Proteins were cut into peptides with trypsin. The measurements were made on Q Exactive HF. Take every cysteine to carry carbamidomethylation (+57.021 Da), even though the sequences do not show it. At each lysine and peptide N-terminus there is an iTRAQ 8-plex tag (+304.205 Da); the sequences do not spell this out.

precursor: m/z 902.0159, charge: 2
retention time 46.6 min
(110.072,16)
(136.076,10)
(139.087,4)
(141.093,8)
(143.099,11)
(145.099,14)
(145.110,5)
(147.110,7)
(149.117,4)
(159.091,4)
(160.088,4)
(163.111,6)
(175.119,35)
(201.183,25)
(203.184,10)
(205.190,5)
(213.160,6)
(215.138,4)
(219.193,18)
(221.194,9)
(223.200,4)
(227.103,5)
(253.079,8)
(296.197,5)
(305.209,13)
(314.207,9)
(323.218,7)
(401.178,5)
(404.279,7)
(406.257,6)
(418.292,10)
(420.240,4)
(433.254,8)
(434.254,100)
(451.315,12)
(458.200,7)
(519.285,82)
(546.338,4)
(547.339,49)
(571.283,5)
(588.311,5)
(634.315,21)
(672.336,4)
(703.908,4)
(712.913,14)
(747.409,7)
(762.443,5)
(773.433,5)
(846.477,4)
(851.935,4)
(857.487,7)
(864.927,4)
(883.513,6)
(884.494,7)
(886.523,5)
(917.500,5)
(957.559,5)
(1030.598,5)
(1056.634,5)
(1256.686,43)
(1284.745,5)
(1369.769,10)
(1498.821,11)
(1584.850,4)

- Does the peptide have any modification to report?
  Yes. What should be reported: deamidation on N9.

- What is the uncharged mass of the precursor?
  1802.017 Da, calculated as (m/z − 1.00728) × 2.

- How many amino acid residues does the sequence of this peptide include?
  Number of residues: 14.

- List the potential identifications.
  EIPEIAVIN[+0.9840]SGSIR
Reliability: 99%

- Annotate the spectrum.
  175.119 y1, 519.285 y5, 634.315 y6, 747.409 y7, 846.477 y8, 917.500 y9, 1030.598 y10, 1256.686 y12, 1369.769 y13, 434.254 b1, 547.339 b2, 773.433 b4, 886.523 b5, 957.559 b6, 1056.634 b7, 1284.745 b9, 1498.821 b12-NH3, 406.257 a1, 213.160 int(VI), 227.103 int(PE)

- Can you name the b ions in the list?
  b1, b2, b4, b5, b6, b7 and b9.

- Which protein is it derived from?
  Cj-cadherin (C7M84_005465, A0A3R7PST9), residues 787 to 800.